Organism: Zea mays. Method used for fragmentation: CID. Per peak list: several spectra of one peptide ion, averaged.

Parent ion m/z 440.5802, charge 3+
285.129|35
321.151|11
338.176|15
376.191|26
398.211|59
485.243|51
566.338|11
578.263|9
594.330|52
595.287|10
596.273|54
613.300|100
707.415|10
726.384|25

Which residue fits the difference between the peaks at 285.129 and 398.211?
The residue matching the gap of 113.082 is leucine or isoleucine (L/I), residue mass 113.084.

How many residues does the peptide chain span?
10 amino acid residues.

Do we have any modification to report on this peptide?
No reportable modification.

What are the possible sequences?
{"FHIPVIQFYR": "very strong"}

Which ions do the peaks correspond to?
y4+ at 613.300; b3+ at 398.211; y4-NH3+ at 596.273; b5+ at 594.330; y3+ at 485.243; b2+ at 285.129; y5+ at 726.384; y2+ at 338.176; a5+ at 566.338; y2-NH3+ at 321.151; b6+ at 707.415; y4-H2O+ at 595.287

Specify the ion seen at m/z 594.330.
The peak at m/z 594.330 is assigned to b5+, which represents the first 5 residues (FHIPV), charge 1+.

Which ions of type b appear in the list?
b2, b3, b5 and b6.

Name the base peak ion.
The peak at m/z 613.300 belongs to y4+, i.e. the last 4 residues (QFYR), charge 1+.